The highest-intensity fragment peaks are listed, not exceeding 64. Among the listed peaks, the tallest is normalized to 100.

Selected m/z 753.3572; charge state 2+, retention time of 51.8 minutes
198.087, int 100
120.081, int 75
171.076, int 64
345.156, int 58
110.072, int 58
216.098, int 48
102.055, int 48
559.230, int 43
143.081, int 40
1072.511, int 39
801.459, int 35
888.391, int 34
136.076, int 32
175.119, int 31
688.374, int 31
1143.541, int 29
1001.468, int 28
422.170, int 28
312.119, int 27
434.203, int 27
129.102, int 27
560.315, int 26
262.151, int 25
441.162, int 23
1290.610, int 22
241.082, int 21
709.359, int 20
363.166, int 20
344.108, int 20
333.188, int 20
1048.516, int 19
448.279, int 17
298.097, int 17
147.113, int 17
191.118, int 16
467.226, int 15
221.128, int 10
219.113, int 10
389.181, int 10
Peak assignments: 147.11 y1 +K, 422.17 y3 +C[Carbamidomethyl]D, 559.23 y4 +H, 888.39 y7 +SEL, 1001.47 y8 +L, 1072.51 y9 +A, 1143.54 y10 +A, 1290.61 y11 +F, 216.10 b2 +[Carbamidomethyl]-GT, 363.17 b3 +F, 434.20 b4 +A, 129.10 y1-18, 198.09 b2-18, 345.16 b3-18, 143.08 internal AA, 191.12 internal FA-28, 219.11 internal FA, 298.10 internal HC[Carbamidomethyl], 467.23 internal SELH, 102.06 imm E, 110.07 imm H, 120.08 imm F
Putative IDs:
1) [Carbamidomethyl]-GTFAALSELHC[Carbamidomethyl]DK [55%]
2) none of these [45%]
Neutral mass: 1504.700 Da

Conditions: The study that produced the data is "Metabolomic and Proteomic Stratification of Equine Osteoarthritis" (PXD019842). In terms of species, the sample is from Equus caballus. The proteins had been digested by trypsin. Instrument for these spectra: Q Exactive.